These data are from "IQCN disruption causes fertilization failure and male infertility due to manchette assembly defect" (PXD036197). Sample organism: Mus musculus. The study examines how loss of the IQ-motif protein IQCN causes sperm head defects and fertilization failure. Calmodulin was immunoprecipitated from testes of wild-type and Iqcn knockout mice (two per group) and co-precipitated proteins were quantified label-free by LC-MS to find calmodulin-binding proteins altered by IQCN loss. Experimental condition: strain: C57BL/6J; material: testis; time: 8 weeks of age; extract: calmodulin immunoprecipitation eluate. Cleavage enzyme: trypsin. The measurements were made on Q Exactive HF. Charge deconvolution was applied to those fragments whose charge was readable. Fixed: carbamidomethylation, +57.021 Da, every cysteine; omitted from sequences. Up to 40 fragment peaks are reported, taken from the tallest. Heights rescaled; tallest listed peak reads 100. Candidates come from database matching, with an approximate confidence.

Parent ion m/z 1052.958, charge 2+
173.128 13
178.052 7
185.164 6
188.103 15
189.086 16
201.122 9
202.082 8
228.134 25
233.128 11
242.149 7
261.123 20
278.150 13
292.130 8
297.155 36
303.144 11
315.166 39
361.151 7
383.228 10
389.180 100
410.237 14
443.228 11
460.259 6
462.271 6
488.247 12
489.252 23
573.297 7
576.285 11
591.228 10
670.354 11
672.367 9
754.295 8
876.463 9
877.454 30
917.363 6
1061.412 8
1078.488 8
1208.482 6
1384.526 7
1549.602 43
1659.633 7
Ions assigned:
303.14  y2
591.23  y4
754.30  y5
917.36  y6
1061.41  y8
1208.48  y9
1549.60  y12
228.13  b2
315.17  b3
297.16  b3-H2O
410.24  b4-H2O
292.13  FGS internal
Peptide call: INSLQPEDFGSYYCQHF (high)
Chemical formula: C95H129N23O30S | Matched intensity: 35% | Cleavages seen: 9 of 16 | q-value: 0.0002 | Measured neutral mass: 2103.901 Da | Order taken from the database: I1-N2, L4-Q5, P6-D8, G10-S11, C14-Q15, H16-F17